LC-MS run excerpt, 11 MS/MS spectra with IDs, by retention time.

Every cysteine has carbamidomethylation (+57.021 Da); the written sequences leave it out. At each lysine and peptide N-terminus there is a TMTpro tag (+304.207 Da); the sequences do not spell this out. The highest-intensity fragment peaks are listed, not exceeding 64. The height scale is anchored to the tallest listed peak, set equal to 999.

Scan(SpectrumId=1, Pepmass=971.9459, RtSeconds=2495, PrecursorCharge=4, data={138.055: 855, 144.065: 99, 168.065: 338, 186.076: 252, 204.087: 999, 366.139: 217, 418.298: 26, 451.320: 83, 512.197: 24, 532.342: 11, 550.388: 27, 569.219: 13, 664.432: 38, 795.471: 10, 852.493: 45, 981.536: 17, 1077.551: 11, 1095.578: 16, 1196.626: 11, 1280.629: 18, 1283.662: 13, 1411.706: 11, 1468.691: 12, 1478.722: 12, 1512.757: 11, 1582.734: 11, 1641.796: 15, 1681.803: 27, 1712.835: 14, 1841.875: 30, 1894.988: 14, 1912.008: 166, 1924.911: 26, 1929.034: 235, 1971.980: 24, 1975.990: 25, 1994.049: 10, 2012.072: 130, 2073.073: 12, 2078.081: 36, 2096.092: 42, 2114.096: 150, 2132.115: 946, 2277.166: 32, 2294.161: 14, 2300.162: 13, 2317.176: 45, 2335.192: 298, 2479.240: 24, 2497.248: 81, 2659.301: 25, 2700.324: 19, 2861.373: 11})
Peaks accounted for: 451.320: y1+, 550.388: y2+, 664.432: y3+, 795.471: y4+, 852.493: y5+, 981.536: y6+, 1095.578: y7+, 1196.626: y8+, 1283.662: y9+, 418.298: b1+, 532.342: b2+, 1077.551: b7+, 1478.722: b11+, 138.055: oxonium HexNAc fragment, 144.065: oxonium HexNAc fragment, 168.065: oxonium HexNAc-2H2O, 186.076: oxonium HexNAc-H2O, 204.087: oxonium HexNAc, 366.139: oxonium HexHexNAc, 512.197: oxonium HexHexNAcFuc, 1929.034: Y0+, 2132.115: Y1+, 2335.192: Y2+, 2497.248: Y3+, 2659.301: Y4+
Sequence: INNSTNEGMNVK with an N-glycan of about 1956 Da, composition not settled (confidence 0.90)

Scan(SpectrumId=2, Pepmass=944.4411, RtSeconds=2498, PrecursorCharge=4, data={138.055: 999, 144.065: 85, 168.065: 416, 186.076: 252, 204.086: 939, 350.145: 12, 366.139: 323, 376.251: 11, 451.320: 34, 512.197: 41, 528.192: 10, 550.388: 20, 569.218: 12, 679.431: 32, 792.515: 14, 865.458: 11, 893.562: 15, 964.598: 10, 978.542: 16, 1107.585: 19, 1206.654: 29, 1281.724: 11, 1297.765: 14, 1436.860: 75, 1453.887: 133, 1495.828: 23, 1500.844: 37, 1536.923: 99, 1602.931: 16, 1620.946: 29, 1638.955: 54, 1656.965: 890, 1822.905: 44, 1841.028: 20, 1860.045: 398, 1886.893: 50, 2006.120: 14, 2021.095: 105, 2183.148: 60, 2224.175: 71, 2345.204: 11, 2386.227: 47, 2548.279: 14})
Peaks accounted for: 451.320: y1+, 550.388: y2+, 679.431: y3+, 792.515: y4+, 893.562: y5+, 964.598: y6+, 376.251: b1+, 138.055: oxonium HexNAc fragment, 144.065: oxonium HexNAc fragment, 168.065: oxonium HexNAc-2H2O, 186.076: oxonium HexNAc-H2O, 204.086: oxonium HexNAc, 366.139: oxonium HexHexNAc, 512.197: oxonium HexHexNAcFuc, 528.192: oxonium Hex2HexNAc, 1453.887: Y0+, 1656.965: Y1+, 1860.045: Y2+, 2006.120: Y2+Fuc+
Sequence: ANATIEVK plus an N-glycan near 2321 Da; its composition is open (confidence 0.90)

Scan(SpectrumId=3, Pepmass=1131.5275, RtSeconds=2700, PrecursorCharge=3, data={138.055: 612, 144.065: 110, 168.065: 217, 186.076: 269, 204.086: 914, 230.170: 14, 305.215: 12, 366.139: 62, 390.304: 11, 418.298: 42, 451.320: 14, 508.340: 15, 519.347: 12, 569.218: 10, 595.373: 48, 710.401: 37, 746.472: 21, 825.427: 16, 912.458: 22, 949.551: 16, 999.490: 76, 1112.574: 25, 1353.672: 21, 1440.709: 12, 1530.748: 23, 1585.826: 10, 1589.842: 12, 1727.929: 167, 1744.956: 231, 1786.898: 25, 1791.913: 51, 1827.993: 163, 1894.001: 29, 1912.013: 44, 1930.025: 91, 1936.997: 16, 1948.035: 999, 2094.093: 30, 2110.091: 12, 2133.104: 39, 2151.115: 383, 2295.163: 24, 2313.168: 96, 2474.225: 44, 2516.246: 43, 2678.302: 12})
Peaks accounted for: 451.320: y1+, 508.340: y2+, 595.373: y3+, 710.401: y4+, 825.427: y5+, 912.458: y6+, 999.490: y7+, 1112.574: y8+, 418.298: b1+, 519.347: b2+, 746.472: b4+, 390.304: a1+, 138.055: oxonium HexNAc fragment, 144.065: oxonium HexNAc fragment, 168.065: oxonium HexNAc-2H2O, 186.076: oxonium HexNAc-H2O, 204.086: oxonium HexNAc, 366.139: oxonium HexHexNAc, 1744.956: Y0+, 1948.035: Y1+, 2094.093: Y1+Fuc+, 2151.115: Y2+, 2313.168: Y3+, 305.215: cleaved tag
Sequence: ITN(+1647.61)ISSDDSGK (confidence 0.90)

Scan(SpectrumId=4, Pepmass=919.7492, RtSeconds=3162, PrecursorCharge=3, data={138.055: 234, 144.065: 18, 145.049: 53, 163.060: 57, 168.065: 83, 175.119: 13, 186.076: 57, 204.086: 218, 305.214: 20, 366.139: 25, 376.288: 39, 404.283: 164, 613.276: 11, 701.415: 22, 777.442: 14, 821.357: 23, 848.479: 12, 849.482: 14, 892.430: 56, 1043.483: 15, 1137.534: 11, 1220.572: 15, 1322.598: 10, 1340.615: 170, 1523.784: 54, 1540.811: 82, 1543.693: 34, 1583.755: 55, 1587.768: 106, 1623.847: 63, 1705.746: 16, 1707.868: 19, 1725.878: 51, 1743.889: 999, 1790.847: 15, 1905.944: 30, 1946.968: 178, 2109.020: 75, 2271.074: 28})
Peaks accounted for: 175.119: y1+, 613.276: y5+, 1137.534: y10+, 404.283: b1+, 701.415: b4+, 376.288: a1+, 138.055: oxonium HexNAc fragment, 144.065: oxonium HexNAc fragment, 168.065: oxonium HexNAc-2H2O, 186.076: oxonium HexNAc-H2O, 204.086: oxonium HexNAc, 366.139: oxonium HexHexNAc, 1540.811: Y0+, 1743.889: Y1+, 1946.968: Y2+, 2109.020: Y3+, 2271.074: Y4+, 305.214: cleaved tag
Sequence: VPAELN(+1216.42)GSMYR (confidence 0.90)

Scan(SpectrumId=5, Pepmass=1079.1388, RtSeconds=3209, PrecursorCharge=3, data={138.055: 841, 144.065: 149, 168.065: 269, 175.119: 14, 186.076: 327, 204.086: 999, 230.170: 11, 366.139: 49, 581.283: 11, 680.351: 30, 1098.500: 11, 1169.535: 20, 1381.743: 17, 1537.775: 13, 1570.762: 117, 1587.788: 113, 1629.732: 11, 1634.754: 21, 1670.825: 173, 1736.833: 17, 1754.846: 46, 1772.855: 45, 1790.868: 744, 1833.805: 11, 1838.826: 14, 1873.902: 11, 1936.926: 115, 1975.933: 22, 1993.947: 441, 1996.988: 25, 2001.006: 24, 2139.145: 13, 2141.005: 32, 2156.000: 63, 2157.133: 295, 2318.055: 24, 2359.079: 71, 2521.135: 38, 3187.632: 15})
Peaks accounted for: 175.119: y1+, 581.283: y4+, 680.351: y5+, 1098.500: y9+, 1169.535: y10+, 138.055: oxonium HexNAc fragment, 144.065: oxonium HexNAc fragment, 168.065: oxonium HexNAc-2H2O, 186.076: oxonium HexNAc-H2O, 204.086: oxonium HexNAc, 366.139: oxonium HexHexNAc, 1587.788: Y0+, 1790.868: Y1+, 1936.926: Y1+Fuc+, 1993.947: Y2+, 2156.000: Y3+, 2318.055: Y4+
Sequence: N(+1647.61)ATGMEVGWYR (confidence 0.90)

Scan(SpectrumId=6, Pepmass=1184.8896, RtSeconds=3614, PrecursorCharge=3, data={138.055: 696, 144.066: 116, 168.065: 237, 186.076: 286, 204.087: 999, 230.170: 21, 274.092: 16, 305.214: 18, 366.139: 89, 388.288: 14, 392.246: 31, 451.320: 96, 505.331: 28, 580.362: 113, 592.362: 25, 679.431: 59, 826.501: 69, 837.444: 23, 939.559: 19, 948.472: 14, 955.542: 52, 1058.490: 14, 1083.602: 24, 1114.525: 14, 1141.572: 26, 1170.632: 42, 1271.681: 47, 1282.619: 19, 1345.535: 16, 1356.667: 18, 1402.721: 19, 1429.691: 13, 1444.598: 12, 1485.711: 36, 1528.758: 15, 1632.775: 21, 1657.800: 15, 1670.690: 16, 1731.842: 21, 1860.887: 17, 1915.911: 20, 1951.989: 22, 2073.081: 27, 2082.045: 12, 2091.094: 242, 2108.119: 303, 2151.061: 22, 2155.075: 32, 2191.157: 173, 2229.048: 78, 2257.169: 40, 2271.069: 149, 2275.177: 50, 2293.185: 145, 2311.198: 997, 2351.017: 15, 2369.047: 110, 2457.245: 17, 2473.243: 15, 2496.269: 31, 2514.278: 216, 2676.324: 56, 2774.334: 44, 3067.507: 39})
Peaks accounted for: 451.320: y1+, 580.362: y2+, 679.431: y3+, 826.501: y4+, 955.542: y5+, 1083.602: y6+, 1170.632: y7+, 1271.681: y8+, 1402.721: y9+, 392.246: b1+, 505.331: b2+, 592.362: b3+, 837.444: b5+, 1282.619: b9+, 1429.691: b10+, 1528.758: b11+, 1657.800: b12+, 138.055: oxonium HexNAc fragment, 144.066: oxonium HexNAc fragment, 168.065: oxonium HexNAc-2H2O, 186.076: oxonium HexNAc-H2O, 204.087: oxonium HexNAc, 366.139: oxonium HexHexNAc, 2108.119: Y0+, 2311.198: Y1+, 2457.245: Y1+Fuc+, 2514.278: Y2+, 2676.324: Y3+, 305.214: cleaved tag
Sequence: SISN(+1444.53)MTSQEFVEK (confidence 0.90)

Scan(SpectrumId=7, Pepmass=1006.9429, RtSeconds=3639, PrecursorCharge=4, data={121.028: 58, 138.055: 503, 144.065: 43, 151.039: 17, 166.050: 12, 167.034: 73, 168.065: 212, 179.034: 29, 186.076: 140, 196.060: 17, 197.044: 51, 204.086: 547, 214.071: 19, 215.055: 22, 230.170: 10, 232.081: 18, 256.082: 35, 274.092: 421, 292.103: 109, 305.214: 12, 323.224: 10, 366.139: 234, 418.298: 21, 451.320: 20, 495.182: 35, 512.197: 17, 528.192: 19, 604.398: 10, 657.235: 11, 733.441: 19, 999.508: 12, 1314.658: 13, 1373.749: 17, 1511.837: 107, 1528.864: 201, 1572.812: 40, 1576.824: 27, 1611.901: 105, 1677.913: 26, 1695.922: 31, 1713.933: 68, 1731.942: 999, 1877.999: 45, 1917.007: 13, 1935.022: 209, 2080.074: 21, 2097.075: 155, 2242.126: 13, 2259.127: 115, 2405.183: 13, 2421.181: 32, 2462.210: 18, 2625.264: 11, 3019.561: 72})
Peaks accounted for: 451.320: y1+, 418.298: b1+, 604.398: b3+, 733.441: b4+, 138.055: oxonium HexNAc fragment, 144.065: oxonium HexNAc fragment, 168.065: oxonium HexNAc-2H2O, 186.076: oxonium HexNAc-H2O, 204.086: oxonium HexNAc, 274.092: oxonium NeuAc-H2O, 292.103: oxonium NeuAc, 366.139: oxonium HexHexNAc, 528.192: oxonium Hex2HexNAc, 657.235: oxonium HexHexNAcNeuAc, 1528.864: Y0+, 1731.942: Y1+, 1935.022: Y2+, 2097.075: Y3+, 2259.127: Y4+, 2421.181: Y5+, 305.214: cleaved tag
Sequence: LSVECANK plus an N-glycan near 2496 Da; its composition is open (confidence 0.90)

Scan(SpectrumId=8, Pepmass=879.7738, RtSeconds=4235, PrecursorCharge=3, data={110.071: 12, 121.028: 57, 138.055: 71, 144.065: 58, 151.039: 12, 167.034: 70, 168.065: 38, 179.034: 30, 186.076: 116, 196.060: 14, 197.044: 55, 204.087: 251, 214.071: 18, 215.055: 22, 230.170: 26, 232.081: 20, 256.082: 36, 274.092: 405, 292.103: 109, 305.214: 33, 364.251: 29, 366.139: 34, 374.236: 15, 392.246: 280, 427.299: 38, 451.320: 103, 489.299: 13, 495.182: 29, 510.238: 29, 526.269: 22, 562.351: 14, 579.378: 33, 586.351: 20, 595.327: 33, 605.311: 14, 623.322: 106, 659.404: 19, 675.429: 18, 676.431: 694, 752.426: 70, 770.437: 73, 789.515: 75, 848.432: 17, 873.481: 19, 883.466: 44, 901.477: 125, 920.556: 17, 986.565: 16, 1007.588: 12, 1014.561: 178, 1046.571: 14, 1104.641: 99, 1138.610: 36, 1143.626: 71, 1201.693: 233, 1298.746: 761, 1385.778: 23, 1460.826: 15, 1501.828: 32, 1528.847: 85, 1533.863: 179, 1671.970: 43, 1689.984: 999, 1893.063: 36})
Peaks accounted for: 451.320: y1+, 579.378: y2+, 676.431: y3+, 789.515: y4+, 920.556: y5+, 1007.588: y6+, 1104.641: y7+, 1201.693: y8+, 1298.746: y9+, 392.246: b1+, 489.299: b2+, 586.351: b3+, 770.437: b5+, 901.477: b6+, 1014.561: b7+, 562.351: y2-NH3+, 659.404: y3-NH3+, 752.426: b5-H2O+, 883.466: b6-H2O+, 364.251: a1+, 873.481: a6+, 986.565: a7+, 138.055: oxonium HexNAc fragment, 144.065: oxonium HexNAc fragment, 168.065: oxonium HexNAc-2H2O, 186.076: oxonium HexNAc-H2O, 204.087: oxonium HexNAc, 274.092: oxonium NeuAc-H2O, 292.103: oxonium NeuAc, 366.139: oxonium HexHexNAc, 1689.984: Y0+, 1893.063: Y1+, 510.238: internal PPPSM, 526.269: internal PPSML, 623.322: internal PPPSML, 305.214: cleaved tag
Sequence: SPPPSMLPQK with O-linked sugar of composition HexNAc1Hex1NeuAc2 (+947.323 Da) (unlocalised) (confidence 0.90)

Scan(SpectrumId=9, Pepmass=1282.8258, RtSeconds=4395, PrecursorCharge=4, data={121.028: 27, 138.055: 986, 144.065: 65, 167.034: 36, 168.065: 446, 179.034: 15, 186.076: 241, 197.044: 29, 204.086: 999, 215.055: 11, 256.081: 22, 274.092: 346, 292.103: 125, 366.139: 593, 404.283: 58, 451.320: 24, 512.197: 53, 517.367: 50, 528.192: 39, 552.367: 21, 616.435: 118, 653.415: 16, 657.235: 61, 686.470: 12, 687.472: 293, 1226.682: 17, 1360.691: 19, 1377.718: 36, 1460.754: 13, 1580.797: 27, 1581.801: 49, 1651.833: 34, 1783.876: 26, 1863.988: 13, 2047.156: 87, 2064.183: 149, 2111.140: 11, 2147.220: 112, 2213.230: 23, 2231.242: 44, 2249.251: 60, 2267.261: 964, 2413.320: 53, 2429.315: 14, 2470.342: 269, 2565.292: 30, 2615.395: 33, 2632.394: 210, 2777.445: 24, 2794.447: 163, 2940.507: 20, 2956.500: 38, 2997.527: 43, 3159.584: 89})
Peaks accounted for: 451.320: y1+, 552.367: y2+, 653.415: y3+, 1377.718: y10+, 404.283: b1+, 517.367: b2+, 616.435: b3+, 687.472: b4+, 1360.691: y10-NH3+, 138.055: oxonium HexNAc fragment, 144.065: oxonium HexNAc fragment, 168.065: oxonium HexNAc-2H2O, 186.076: oxonium HexNAc-H2O, 204.086: oxonium HexNAc, 274.092: oxonium NeuAc-H2O, 292.103: oxonium NeuAc, 366.139: oxonium HexHexNAc, 528.192: oxonium Hex2HexNAc, 657.235: oxonium HexHexNAcNeuAc, 2064.183: Y0+, 2267.261: Y1+, 2470.342: Y2+, 2632.394: Y3+, 2794.447: Y4+, 2956.500: Y5+
Sequence: VLVAPPSEEANTTK carrying about 3064 Da of N-glycan of unsettled composition (confidence 0.90)

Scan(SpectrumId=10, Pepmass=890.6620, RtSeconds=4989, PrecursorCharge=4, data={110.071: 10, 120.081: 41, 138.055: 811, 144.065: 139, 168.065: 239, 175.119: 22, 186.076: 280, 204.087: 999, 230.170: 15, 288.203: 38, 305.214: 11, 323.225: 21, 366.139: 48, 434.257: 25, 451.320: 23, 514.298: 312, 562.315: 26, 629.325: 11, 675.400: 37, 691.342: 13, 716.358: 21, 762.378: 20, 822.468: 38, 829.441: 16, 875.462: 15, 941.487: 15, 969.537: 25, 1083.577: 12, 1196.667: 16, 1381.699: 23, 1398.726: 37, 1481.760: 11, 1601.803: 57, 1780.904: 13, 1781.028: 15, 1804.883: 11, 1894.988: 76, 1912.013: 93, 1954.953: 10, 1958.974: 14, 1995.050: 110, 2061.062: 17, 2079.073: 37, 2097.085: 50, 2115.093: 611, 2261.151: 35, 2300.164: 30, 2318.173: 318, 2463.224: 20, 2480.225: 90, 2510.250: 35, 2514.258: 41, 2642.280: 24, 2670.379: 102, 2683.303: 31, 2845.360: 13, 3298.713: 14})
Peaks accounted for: 175.119: y1+, 288.203: y2+, 514.298: y4+, 629.325: y5+, 716.358: y6+, 829.441: y7+, 434.257: b1+, 562.315: b2+, 675.400: b3+, 822.468: b4+, 969.537: b5+, 1083.577: b6+, 1196.667: b7+, 1398.726: b9+, 1381.699: b9-NH3+, 138.055: oxonium HexNAc fragment, 144.065: oxonium HexNAc fragment, 168.065: oxonium HexNAc-2H2O, 186.076: oxonium HexNAc-H2O, 204.087: oxonium HexNAc, 366.139: oxonium HexHexNAc, 1912.013: Y0+, 2115.093: Y1+, 2261.151: Y1+Fuc+, 2318.173: Y2+, 2480.225: Y3+, 2642.280: Y4+, 120.081: imm. F, 305.214: cleaved tag
Sequence: EQLFFN(+1647.61)LSDPELR (confidence 0.90)

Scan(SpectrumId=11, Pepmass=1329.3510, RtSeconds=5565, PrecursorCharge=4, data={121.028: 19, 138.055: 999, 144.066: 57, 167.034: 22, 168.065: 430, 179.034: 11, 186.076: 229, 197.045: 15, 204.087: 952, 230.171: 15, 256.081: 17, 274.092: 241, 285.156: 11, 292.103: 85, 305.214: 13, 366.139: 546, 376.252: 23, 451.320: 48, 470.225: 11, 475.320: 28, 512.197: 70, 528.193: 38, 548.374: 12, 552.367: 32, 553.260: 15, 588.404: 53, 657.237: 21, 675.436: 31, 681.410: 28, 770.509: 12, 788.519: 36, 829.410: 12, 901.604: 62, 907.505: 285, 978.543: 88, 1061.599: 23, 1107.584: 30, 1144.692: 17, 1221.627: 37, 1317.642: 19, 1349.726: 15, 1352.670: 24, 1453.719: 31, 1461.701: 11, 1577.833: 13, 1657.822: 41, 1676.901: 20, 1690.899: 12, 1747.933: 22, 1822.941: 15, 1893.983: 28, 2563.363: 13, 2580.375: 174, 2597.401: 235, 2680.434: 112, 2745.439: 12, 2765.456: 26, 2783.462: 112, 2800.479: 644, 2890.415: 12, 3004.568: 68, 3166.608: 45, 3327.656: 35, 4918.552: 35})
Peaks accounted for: 451.320: y1+, 552.367: y2+, 681.410: y3+, 907.505: y5+, 978.543: y6+, 1107.584: y7+, 1221.627: y8+, 1352.670: y9+, 1453.719: y10+, 376.252: b1+, 475.320: b2+, 588.404: b3+, 675.436: b4+, 788.519: b5+, 901.604: b6+, 1144.692: b8+, 1690.899: b13+, 770.509: b5-H2O+, 138.055: oxonium HexNAc fragment, 144.066: oxonium HexNAc fragment, 168.065: oxonium HexNAc-2H2O, 186.076: oxonium HexNAc-H2O, 204.087: oxonium HexNAc, 274.092: oxonium NeuAc-H2O, 292.103: oxonium NeuAc, 366.139: oxonium HexHexNAc, 512.197: oxonium HexHexNAcFuc, 528.193: oxonium Hex2HexNAc, 657.237: oxonium HexHexNAcNeuAc, 2597.401: Y0+, 2800.479: Y1+, 3327.656: Y4+, 305.214: cleaved tag
Sequence: AVISLLN(+2715.96)ETMNEAPEETK at M+1 (confidence 0.90)

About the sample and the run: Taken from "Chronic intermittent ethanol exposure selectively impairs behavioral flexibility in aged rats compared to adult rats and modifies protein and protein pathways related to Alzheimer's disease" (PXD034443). The sample analysed here came from Rattus norvegicus. Experimental condition: material: hippocampus; time: young adult (8 weeks old at start); tmt mix: ethanol gavage and water gavage rats; fraction: 22. Peptides were generated by digestion with trypsin. Instrument: Q Exactive HF.